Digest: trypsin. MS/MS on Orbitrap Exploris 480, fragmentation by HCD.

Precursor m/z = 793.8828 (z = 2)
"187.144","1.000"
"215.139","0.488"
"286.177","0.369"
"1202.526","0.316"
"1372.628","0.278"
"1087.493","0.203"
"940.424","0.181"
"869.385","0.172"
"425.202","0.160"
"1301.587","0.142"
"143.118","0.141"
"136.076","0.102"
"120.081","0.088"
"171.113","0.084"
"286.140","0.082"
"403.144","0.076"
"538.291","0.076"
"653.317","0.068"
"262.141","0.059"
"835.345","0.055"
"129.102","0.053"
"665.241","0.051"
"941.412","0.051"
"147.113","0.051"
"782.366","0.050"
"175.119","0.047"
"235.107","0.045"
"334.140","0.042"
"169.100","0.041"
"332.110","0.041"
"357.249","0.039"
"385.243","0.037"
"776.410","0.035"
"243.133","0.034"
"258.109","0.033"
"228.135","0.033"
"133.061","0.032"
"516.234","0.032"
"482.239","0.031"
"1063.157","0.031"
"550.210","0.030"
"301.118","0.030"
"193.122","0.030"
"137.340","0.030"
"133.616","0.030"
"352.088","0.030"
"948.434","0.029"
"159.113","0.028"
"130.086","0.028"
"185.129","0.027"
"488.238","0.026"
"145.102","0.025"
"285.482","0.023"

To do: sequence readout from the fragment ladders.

Charge 2+ and m/z 793.8828 put the neutral mass of the precursor at 1585.751 Da.

Starting from water plus a proton (19.018), the y series reads from the C-terminus:
y1 147.113: +128.095 = K
y2 262.141: +115.028 = D
y3 425.202: +163.061 = Y
y4 538.291: +113.089 = L/I
y5 653.317: +115.026 = D
y6 782.366: +129.049 = E
y7 869.385: +87.019 = S
y8 940.424: +71.039 = A
y9 1087.493: +147.069 = F
y10 1202.526: +115.033 = D
y11 1301.587: +99.061 = V
y12 1372.628: +71.041 = A
Taking the last y ion from MH+ leaves 214.13 = a gap (could be L/I + T, in either order)

With a proton (1.007) as the starting point, the b ladder from the N-terminus reads:
b2 215.139: +214.132 = a gap (could be L/I + T, in either order)
b3 286.177: +71.038 = A
b4 385.243: +99.066 = V

From these steps alone: <214.132>AVDFASEDLYDK. L = Leu or Ile.

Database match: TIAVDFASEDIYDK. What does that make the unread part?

214.132 Da is TI, whose residues add up to 214.132.
The peptide's calculated mass is 1585.751 Da.

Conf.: 99%
Interpreted peaks:
  187.144 a2
  215.139 b2
  286.177 b3
  1202.526 y10
  1372.628 y12
  1087.493 y9
  940.424 y8
  869.385 y7
  425.202 y3
  1301.587 y11
  143.118 int AV-28
  136.076 imm(Y)
  120.081 imm(F)
  171.113 int AV
  286.140 int AVD
  403.144 int ASED
  538.291 y4
  653.317 y5
  262.141 y2
  129.102 y1-18
  147.113 y1
  782.366 y6
  334.140 int DFA
  332.110 int SED
  357.249 a4
  385.243 b4
  130.086 y1-17
  185.129 int IA